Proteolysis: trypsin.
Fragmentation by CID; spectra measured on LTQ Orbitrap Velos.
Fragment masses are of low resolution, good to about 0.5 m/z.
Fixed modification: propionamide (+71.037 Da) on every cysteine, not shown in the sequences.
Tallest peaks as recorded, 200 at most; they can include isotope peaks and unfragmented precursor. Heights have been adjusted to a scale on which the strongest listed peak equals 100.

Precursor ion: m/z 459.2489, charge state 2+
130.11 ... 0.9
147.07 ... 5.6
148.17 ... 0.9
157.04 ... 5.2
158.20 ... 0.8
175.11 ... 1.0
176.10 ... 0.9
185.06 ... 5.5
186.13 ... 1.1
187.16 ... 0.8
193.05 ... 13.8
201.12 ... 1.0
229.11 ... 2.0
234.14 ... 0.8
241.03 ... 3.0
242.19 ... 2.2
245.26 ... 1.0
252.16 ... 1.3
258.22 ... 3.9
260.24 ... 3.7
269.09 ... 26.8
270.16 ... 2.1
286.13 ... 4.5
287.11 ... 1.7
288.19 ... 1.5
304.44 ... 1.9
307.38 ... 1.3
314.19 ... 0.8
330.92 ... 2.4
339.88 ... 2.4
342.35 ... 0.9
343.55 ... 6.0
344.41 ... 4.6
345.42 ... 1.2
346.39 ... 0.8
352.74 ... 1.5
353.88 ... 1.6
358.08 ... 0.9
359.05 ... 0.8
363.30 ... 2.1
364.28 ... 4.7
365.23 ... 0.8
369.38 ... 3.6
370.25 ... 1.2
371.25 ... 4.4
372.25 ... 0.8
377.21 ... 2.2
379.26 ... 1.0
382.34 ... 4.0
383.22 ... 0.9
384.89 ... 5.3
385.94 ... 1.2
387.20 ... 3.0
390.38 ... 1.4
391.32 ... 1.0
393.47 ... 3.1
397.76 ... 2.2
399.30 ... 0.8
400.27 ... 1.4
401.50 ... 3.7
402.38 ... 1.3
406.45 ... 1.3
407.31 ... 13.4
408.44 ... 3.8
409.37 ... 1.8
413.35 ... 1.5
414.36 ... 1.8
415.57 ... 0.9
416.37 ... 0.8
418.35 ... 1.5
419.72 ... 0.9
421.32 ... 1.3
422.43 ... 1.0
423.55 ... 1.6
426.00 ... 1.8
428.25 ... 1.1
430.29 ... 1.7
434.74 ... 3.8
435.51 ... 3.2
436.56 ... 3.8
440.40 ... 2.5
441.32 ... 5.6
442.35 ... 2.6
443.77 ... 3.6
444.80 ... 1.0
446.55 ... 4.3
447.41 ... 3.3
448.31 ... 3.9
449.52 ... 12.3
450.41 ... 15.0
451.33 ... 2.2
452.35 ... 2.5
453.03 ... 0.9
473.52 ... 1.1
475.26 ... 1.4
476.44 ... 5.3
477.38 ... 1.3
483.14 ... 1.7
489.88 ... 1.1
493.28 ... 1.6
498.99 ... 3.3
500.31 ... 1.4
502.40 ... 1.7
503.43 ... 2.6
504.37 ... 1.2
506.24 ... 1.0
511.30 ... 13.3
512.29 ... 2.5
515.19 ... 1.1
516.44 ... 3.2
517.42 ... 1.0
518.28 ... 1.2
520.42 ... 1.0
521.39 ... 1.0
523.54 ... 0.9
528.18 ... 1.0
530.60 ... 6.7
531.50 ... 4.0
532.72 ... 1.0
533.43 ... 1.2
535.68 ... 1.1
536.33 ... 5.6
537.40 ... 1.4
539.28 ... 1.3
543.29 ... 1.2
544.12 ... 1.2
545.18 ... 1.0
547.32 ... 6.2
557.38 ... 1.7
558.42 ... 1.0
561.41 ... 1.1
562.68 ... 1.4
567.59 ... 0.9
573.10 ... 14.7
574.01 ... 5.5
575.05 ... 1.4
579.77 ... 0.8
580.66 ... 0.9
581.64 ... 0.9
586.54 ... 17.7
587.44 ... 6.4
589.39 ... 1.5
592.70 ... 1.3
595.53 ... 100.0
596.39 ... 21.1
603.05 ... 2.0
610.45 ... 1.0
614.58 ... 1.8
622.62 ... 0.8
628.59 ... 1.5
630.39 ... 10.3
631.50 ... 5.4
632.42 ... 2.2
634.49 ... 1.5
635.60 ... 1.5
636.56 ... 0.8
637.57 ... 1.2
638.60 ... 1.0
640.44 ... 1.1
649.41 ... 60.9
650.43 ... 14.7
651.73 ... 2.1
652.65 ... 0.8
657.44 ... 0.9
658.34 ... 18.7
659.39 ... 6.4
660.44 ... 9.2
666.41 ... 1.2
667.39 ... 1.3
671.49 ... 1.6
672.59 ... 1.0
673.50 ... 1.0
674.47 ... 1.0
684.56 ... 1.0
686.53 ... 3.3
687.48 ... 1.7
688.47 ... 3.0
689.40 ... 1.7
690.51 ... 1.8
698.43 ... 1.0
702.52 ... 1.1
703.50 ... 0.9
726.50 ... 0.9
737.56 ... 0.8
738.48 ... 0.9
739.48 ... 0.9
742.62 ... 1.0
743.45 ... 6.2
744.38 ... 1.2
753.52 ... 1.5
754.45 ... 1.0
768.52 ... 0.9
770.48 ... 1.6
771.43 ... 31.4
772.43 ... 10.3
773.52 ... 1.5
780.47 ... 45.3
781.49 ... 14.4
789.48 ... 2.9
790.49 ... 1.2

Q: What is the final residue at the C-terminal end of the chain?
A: K = lysine.

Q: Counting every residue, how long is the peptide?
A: The peptide has 7 residues.

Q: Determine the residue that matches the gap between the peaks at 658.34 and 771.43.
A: Gap of 113.09 observed, consistent with residue mass 113.08 for leucine or isoleucine (L/I).

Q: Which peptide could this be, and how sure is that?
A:
#1 HMLEFLK [99%]

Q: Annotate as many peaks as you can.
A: y1+ +K at 147.07, y2+ +L at 260.24, y3+ +F at 407.31, y4+ +E at 536.33, y5+ +L at 649.41, y6+ +M at 780.47, b2+ +HM at 269.09, b4+ +LE at 511.30, b5+ +F at 658.34, b6+ +L at 771.43, b3-H2O+ at 364.28, a5+ at 630.39, precursor-H2O++ at 450.41, b3-H2O+ isotope at 365.23, y3+ isotope at 408.44, b4+ isotope at 512.29, y4+ isotope at 537.40, y5+ isotope at 650.43, b5+ isotope at 659.39, b6+ isotope at 772.43, y6+ isotope at 781.49

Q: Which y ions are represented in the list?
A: y1, y2, y3, y4, y5 and y6.

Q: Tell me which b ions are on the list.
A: b2, b4, b5 and b6.

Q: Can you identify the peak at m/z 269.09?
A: m/z 269.09 represents b2+, namely the first 2 residues (HM), charge 1+.

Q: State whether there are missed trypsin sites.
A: No missed sites.